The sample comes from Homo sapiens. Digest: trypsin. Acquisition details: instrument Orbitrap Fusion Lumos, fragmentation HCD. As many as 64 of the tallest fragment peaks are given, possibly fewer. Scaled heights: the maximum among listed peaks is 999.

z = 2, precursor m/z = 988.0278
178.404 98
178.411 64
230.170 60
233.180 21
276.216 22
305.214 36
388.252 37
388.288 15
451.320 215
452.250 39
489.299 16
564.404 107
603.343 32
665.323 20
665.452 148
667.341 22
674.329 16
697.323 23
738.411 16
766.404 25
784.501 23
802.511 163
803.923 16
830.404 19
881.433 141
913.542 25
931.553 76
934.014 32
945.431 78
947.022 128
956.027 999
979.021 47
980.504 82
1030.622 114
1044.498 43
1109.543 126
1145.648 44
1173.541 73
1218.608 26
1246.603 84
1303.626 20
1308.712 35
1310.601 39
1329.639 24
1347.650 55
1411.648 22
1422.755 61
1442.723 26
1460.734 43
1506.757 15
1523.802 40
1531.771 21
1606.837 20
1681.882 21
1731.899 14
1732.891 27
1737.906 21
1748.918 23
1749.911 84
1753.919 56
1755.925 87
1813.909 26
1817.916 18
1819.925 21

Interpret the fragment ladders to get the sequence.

Precursor (2+) at m/z 988.0278: neutral mass 1974.041 Da.

y ions: C-terminus first, starting mass water plus a proton (19.018):
y1 451.320: +432.302 = K(+304.21)
y2 564.404: +113.084 = L/I
y3 665.452: +101.048 = T
y4 802.511: +137.059 = H
y5 931.553: +129.042 = E
y6 1030.622: +99.069 = V
y7 1145.648: +115.026 = D
y8 1308.712: +163.064 = Y
y9 1422.755: +114.043 = N
y10 1523.802: +101.047 = T
From the final y ion to the full peptide (MH+): 451.25 = M(+15.99) with the terminal +304.21

Beginning at a proton (1.007), read the b ions from the N-terminus:
b1 452.250: +451.243 = M(+15.99) with the terminal +304.21
b3 667.341: +215.091 = a gap that fits N + T, or Q + S (order open)
b4 830.404: +163.063 = Y
b5 945.431: +115.027 = D
b6 1044.498: +99.067 = V
b7 1173.541: +129.043 = E
b8 1310.601: +137.060 = H
b9 1411.648: +101.047 = T
Step from the final b ion to the whole peptide (MH+ - H2O): 545.39 = a gap that fits K(+304.21) + L/I (order open)

Match = [TMTpro]-M[Oxidation]TNYDVEHTIK[TMTpro], mass (calc.) = 1974.038 Da. These steps cannot tell L from I.

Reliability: 99%
Annotated peaks: 305.214 cleaved tag; 451.320 y1; 452.250 b1; 489.299 b2-CH4SO; 564.404 y2; 603.343 b3-CH4SO; 665.452 y3; 667.341 b3; 697.323 b9-H2O^2; 766.404 b4-CH4SO; 784.501 y4-H2O; 802.511 y4; 830.404 b4; 881.433 b5-CH4SO; 913.542 y5-H2O; 931.553 y5; 945.431 b5; 956.027 p-CH4SO^2; 979.021 p-H2O^2; 980.504 b6-CH4SO; 1030.622 y6; 1044.498 b6; 1109.543 b7-CH4SO; 1145.648 y7; 1173.541 b7; 1246.603 b8-CH4SO; 1308.712 y8; 1310.601 b8; 1347.650 b9-CH4SO; 1411.648 b9; 1422.755 y9; 1460.734 b10-CH4SO; 1523.802 y10